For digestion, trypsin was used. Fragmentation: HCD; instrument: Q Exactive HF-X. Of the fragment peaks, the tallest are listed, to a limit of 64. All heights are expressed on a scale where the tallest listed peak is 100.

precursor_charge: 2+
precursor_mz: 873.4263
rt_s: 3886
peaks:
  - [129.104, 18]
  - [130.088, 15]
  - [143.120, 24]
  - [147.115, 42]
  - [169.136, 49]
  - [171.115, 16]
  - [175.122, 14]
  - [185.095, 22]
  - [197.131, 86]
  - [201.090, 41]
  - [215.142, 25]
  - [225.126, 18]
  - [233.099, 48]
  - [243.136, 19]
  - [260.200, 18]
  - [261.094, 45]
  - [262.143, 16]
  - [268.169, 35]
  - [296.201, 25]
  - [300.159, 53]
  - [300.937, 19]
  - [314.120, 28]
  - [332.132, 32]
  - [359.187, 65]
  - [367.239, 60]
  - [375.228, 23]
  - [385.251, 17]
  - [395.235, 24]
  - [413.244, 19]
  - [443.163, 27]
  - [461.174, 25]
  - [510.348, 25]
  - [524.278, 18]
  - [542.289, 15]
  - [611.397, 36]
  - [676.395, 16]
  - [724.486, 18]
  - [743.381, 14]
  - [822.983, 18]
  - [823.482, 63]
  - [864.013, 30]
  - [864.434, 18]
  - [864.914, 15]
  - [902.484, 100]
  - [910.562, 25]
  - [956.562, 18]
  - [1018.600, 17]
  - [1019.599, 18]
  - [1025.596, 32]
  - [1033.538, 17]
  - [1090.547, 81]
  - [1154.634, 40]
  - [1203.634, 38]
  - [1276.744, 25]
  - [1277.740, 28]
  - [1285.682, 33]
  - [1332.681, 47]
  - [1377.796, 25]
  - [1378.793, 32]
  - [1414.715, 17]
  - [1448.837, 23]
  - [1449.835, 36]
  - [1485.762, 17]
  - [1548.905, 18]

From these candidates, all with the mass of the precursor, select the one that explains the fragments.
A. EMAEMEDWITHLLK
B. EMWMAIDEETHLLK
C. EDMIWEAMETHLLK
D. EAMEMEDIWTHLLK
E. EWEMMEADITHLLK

Choose A, EMAEMEDWITHLLK. Count the b and y ions that match: 15 for A, 7 for B, 4 for C, 12 for D and 5 for E.

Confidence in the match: firm
Assignments: [(129.104, "y1-H2O"), (130.088, "y1-NH3"), (147.115, "y1"), (233.099, "a2"), (260.200, "y2"), (261.094, "b2"), (314.120, "b3-H2O"), (332.132, "b3"), (443.163, "b4-H2O"), (461.174, "b4"), (510.348, "y4"), (611.397, "y5"), (724.486, "y6"), (743.381, "y12++"), (864.434, "parent-H2O++"), (864.914, "parent-NH3++"), (910.562, "y7"), (1025.596, "y8"), (1154.634, "y9"), (1285.682, "y10"), (1414.715, "y11"), (1485.762, "y12")]